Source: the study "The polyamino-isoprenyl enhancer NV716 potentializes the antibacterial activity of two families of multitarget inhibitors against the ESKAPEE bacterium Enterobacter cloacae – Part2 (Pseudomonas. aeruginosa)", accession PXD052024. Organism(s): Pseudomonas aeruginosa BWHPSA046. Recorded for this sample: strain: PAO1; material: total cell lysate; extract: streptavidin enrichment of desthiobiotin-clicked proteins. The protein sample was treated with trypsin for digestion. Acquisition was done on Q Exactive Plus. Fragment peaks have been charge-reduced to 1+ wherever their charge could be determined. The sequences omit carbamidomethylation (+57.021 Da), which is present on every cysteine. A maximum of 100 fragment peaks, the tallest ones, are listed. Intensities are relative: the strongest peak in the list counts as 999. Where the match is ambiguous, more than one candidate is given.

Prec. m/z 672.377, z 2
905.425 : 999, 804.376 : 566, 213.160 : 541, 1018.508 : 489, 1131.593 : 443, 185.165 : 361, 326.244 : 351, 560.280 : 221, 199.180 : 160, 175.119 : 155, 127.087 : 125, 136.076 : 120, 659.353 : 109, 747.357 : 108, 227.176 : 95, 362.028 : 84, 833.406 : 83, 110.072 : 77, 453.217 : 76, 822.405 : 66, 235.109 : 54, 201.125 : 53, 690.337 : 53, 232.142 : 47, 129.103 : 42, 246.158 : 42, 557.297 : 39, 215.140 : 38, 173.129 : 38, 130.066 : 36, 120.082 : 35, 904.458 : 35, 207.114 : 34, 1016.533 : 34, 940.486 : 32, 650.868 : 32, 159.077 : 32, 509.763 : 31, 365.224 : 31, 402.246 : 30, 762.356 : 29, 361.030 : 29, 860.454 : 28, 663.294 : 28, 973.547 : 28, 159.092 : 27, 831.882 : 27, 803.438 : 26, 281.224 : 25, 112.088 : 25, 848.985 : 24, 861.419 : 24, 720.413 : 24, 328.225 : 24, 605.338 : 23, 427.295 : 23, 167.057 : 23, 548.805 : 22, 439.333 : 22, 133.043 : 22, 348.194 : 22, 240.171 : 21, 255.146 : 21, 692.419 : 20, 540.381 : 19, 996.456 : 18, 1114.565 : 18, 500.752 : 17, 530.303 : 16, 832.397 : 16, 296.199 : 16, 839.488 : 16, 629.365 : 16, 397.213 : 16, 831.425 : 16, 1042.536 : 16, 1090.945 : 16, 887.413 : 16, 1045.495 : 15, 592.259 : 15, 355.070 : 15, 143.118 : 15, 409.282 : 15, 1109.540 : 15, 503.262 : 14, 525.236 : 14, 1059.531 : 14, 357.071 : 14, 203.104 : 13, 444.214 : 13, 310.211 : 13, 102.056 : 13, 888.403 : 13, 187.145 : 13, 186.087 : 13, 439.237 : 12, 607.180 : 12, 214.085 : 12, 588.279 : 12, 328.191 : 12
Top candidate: VIIITGGCQGLGR (99%)
Elemental formula: C57H102N18O17S; Theoretical neutral mass: 1342.7391 Da; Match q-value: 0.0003; Residues whose order the peaks leave open: V1-I2, G10-L11
Assigned peaks: 112.088: imm. R-NH3 | 133.043: imm. C(cam) | 159.077: internal-TG | 175.119: y_1 | 185.165: a_2 | 186.087: internal-QG | 187.145: internal-IT-CO | 199.180: internal-II-CO | 213.160: b_2 | 215.140: internal-IT | 227.176: internal-II | 232.142: y_2 | 310.211: internal-IIT-H2O | 326.244: b_3 | 328.225: internal-IIT | 402.246: y_4 | 439.333: b_4 | 444.214: y_9-H2O++ | 453.217: y_9++ | 500.752: y_10-H2O++ | 509.763: y_10++ | 530.303: y_5 | 540.381: b_5 | 557.297: y_11-H2O++ | 690.337: y_6 | 747.357: y_7 | 804.376: y_8 | 887.413: y_9-H2O | 888.403: y_9-NH3 | 905.425: y_9 | 1018.508: y_10 | 1114.565: y_11-NH3 | 1131.593: y_11